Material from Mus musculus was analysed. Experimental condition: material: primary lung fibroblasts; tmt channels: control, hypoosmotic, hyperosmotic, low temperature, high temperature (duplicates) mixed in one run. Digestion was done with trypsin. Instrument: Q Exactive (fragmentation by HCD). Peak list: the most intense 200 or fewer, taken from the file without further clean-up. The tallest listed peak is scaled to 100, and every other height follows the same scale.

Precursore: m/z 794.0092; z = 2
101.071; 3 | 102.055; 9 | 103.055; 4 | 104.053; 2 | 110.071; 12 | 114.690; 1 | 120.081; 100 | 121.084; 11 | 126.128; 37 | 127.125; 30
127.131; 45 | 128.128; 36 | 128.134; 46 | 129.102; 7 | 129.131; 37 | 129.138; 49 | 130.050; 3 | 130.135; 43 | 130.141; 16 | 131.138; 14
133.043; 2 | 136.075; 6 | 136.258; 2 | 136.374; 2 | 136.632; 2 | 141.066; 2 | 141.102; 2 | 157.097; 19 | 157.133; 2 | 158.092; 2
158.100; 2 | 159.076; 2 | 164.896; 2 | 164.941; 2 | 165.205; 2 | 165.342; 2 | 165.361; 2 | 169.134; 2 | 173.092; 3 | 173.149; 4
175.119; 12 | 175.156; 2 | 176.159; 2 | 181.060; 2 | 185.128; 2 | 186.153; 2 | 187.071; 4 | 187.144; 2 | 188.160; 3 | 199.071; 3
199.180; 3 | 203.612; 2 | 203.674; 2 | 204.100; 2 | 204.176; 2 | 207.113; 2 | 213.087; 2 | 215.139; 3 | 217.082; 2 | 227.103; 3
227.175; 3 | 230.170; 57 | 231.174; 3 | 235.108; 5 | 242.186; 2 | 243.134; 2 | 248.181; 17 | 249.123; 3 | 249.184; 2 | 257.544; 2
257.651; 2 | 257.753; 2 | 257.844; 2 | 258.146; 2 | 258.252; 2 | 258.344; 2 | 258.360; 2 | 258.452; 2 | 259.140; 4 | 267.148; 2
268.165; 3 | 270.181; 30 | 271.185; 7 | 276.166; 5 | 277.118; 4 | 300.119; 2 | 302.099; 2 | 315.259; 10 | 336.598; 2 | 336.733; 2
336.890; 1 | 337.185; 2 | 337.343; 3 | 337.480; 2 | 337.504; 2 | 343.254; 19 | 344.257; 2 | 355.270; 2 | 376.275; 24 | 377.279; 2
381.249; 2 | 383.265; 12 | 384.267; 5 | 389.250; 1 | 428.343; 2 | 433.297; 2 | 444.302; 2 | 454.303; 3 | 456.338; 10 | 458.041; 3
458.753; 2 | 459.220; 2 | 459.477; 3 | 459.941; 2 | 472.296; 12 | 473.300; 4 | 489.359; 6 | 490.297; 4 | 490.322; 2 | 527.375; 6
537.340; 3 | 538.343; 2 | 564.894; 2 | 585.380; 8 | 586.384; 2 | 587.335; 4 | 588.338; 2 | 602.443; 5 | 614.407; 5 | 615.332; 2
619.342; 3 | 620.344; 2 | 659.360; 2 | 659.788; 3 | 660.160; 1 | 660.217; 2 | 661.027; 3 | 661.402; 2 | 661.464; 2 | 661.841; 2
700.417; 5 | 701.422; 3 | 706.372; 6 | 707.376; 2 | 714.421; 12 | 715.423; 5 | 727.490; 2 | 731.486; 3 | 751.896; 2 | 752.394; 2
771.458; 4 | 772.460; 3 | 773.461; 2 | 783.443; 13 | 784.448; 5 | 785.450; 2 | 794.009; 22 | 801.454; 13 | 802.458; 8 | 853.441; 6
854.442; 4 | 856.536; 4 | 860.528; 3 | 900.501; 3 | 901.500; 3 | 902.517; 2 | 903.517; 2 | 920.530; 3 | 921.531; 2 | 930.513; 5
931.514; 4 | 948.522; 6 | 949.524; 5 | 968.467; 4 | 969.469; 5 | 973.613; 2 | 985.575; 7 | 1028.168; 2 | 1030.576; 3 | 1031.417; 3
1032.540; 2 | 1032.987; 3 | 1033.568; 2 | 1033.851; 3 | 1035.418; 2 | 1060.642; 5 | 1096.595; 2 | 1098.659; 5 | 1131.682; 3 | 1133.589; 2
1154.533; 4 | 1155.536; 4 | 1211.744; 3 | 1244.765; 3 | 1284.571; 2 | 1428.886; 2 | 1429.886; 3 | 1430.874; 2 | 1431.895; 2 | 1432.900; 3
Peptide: (+229.16)-LLASLEELIK(+229.16), probability 0.99
Modified residues: a TMT 6/10/11-plex tag on the N-terminus and a TMT 6/10/11-plex tag on K10
Formula: C68[13C]8H133N13[15N]2O20
Share of listed intensity explained: 46%
Cleavages seen: 9 of 9
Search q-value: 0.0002
Measured neutral mass: 1586.004 Da
Order taken from the database: none
Explained peaks: 102.055 is imm(E) | 126.128 is reporter | 127.125 is reporter | 127.131 is reporter | 128.128 is reporter | 128.134 is reporter | 129.131 is reporter | 129.138 is reporter | 130.135 is reporter | 130.141 is reporter | 131.138 is reporter | 230.170 is intact tag | 231.174 is intact tag isotope | 315.259 is a1 | 343.254 is b1 | 344.257 is b1 isotope | 376.275 is y1 | 377.279 is y1 isotope | 428.343 is a2 | 456.338 is b2 | 489.359 is y2 | 527.375 is b3 | 602.443 is y3 | 614.407 is b4 | 727.490 is b5 | 731.486 is y4 | 794.009 is p 2+ | 856.536 is b6 | 860.528 is y5 | 973.613 is y6 | 985.575 is b7 | 1060.642 is y7 | 1098.659 is b8 | 1131.682 is y8 | 1211.744 is b9 | 1244.765 is y9
Likely interfering peptide: (+229.16)-IEIESFFEGEDFSETLTR (3+, m/z 793.39): 175.119 is y1 | 276.166 is y2 | 389.250 is y3 | 472.296 is b2 | 490.297 is y4 | 585.380 is b3 | 619.342 is y5 | 706.372 is y6 | 714.421 is b4 | 801.454 is b5 | 853.441 is y7 | 948.522 is b6 | 968.467 is y8 | 1154.533 is y10